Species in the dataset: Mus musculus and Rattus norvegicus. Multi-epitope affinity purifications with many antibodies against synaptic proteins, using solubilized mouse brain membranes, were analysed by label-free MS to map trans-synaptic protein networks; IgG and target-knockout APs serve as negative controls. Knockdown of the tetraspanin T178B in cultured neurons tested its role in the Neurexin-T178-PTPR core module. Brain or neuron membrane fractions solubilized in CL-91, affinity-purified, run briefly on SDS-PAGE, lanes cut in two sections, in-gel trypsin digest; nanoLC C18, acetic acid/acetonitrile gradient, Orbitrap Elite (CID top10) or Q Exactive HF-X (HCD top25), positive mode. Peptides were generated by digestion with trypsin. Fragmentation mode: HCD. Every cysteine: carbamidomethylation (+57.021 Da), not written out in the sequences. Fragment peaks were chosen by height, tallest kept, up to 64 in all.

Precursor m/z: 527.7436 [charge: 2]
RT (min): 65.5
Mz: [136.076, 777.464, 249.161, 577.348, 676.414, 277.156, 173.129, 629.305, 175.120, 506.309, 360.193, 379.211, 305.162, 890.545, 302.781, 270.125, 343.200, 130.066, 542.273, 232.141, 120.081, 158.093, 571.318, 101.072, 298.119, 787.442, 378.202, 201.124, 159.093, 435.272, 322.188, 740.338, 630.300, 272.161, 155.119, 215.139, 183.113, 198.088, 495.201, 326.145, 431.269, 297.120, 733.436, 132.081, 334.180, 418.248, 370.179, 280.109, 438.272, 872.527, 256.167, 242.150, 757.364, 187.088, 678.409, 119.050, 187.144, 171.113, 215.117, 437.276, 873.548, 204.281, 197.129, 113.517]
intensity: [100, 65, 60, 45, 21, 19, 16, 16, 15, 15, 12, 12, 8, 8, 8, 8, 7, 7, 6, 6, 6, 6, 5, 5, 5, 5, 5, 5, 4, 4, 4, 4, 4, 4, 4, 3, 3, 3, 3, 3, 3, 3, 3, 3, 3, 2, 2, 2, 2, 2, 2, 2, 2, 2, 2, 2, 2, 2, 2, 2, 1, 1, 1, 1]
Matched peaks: immonium Q (101.072) | immonium F (120.081) | immonium Y (136.076) | y1-NH3 (158.093) | immonium W (159.093) | y1 (175.120) | y2-NH3 (215.117) | y2 (232.141) | a2 (270.125) | b2-H2O (280.109) | b2 (298.119) | y6-H2O++ (370.179) | y3 (379.211) | b4-H2O (495.201) | y4 (542.273) | y5 (629.305) | y6-NH3 (740.338) | y6 (757.364)
Top candidate: (-17.03)-QWQSYFGR
Reliability: 0.99
Theoretical neutral mass: 1053.4668 Da
Intensity explained: 35%
Bonds covered: 6 of 7
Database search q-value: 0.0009
Neutral mass: 1053.473 Da
Order not fixed by the main ion series: Q1-W2
Probably co-isolated: YLTVAAIFR [z=2] - b2 (277.156) | y2 (322.188) | b3 (378.202) | y3 (435.272) | y4 (506.309) | y5 (577.348) | y6 (676.414) | y7 (777.464) | y8 (890.545)